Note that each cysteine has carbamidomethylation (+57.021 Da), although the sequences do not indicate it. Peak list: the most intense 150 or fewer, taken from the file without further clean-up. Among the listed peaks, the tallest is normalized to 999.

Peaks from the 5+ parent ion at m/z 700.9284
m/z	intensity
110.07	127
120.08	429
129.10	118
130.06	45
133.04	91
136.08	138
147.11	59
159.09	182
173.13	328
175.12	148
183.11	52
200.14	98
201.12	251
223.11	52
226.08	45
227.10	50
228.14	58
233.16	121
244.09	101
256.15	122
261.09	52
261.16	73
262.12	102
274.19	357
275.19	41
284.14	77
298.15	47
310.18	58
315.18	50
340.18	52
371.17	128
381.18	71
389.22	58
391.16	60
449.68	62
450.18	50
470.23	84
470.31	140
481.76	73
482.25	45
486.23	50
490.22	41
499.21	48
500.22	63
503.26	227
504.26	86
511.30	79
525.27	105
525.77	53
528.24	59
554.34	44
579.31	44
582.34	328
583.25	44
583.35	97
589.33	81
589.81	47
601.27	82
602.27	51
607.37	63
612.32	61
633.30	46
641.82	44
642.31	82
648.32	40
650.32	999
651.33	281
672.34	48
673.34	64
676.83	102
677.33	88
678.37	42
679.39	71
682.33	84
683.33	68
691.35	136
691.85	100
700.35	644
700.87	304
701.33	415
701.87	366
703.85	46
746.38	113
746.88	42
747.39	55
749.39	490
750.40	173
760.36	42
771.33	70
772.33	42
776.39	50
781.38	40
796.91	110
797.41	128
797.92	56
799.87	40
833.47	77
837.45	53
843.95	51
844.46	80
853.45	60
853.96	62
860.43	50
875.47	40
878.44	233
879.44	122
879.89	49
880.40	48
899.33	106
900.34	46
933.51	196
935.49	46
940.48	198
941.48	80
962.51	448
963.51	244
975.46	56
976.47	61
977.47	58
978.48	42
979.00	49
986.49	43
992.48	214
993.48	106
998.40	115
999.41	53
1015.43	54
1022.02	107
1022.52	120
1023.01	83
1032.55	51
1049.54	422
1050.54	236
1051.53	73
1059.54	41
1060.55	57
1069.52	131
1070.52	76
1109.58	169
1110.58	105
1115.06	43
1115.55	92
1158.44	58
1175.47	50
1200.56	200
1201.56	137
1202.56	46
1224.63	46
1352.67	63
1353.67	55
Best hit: QENMHFEVCPWSSYLTGAWKPDTEHPVVR, very likely
Modifications: only the fixed ones
Formula: C157H226N42O46S2
Theoretical neutral mass: 3499.6078 Da
Mass error: -0.6 ppm
Matched intensity: 27%
Backbone bonds with an ion: 15 of 28
Protein: Adenosine deaminase (ADA, P56658)
Protein positions: 254-282
Protein's organism: Bos taurus
Observed mass: 3499.606 Da
Annotation: 110.07: imm(H), 120.08: imm(F), 133.04: imm(C(cam)), 136.08: imm(Y), 159.09: imm(W), 175.12: y1+, 274.19: y2+, 275.19: y2+ isotope, 371.17: int. PWS, 449.68: b7-H2O++, 450.18: b7-NH3++, 470.31: y4+, 499.21: b8-H2O++, 525.27: y9++, 525.77: y9++ isotope, 589.33: y10++, 607.37: y5+, 673.34: y11-H2O++, 746.38: y13++, 746.88: y13++ isotope, 796.91: y14++, 797.41: y14++ isotope, 797.92: y14++ 2nd isotope, 837.45: y7+, 844.46: y15-H2O++, 853.45: y15++, 853.96: y15++ isotope, 899.33: b7-NH3+, 900.34: b7-NH3+ isotope, 978.48: y17++, 998.40: b8-NH3+, 999.41: b8-NH3+ isotope, 1015.43: b8+, 1022.02: y18++, 1022.52: y18++ isotope, 1023.01: y18++ 2nd isotope, 1049.54: y9+, 1050.54: y9+ isotope, 1115.06: y19++, 1115.55: y19++ isotope, 1158.44: b9-NH3+, 1175.47: b9+

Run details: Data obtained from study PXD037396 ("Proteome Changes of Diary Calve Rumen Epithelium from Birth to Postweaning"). Species: Bos taurus. The sample was digested using trypsin. Mass spectrometer Q Exactive HF, fragmentation HCD.